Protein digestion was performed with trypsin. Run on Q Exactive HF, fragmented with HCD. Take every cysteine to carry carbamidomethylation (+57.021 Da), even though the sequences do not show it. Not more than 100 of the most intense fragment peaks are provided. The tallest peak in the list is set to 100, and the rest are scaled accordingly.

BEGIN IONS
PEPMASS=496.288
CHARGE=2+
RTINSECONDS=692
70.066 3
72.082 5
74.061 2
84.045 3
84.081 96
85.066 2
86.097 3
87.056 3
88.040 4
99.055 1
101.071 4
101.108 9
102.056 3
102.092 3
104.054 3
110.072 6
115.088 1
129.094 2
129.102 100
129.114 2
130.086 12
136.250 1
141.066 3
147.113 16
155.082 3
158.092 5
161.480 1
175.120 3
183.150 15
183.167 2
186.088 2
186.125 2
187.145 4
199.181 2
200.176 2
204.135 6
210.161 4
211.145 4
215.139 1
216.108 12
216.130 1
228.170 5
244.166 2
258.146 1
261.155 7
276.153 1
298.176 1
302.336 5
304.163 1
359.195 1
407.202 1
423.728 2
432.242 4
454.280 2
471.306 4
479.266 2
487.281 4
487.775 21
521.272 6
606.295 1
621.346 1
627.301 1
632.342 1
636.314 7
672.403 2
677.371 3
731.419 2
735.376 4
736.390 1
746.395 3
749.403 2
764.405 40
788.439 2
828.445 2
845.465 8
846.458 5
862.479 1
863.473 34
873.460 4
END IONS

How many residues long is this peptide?
It contains 9 residues.

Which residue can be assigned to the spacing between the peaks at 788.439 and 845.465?
Spacing 57.026 -> glycine (G), residue mass 57.021.

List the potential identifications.
KVSRPYGGK [high, 99%]

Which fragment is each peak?
129.10 [y(1)-H2O], 84.08 [Imm-K-NH3], 764.41 [y(7)], 863.47 [y(8)], 487.78 [prec-NH3^2], 147.11 [y(1)], 130.09 [y(1)-NH3], 101.11 [a(1)], 845.47 [b(8)], 261.16 [y(3)], 204.14 [y(2)], 521.27 [y(5)], 228.17 [b(2)], 72.08 [Imm-V], 210.16 [b(2)-H2O], 487.28 [prec-H2O^2], 471.31 [b(4)], 211.15 [b(2)-NH3], 432.24 [y(8)^2], 70.07 [Imm-P], 746.40 [y(7)-H2O], 677.37 [y(6)], 129.11 [Imm-R], 828.45 [b(8)-NH3], 788.44 [b(7)], 186.13 [y(2)-H2O], 423.73 [y(8)-NH3^2], 454.28 [b(4)-NH3], 200.18 [a(2)], 731.42 [b(6)], 298.18 [b(3)-NH3]

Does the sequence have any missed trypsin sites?
n = 1; after K1.

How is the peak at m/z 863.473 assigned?
What appears at m/z 863.473 is y(8), namely the last 8 residues (VSRPYGGK), charge 1+.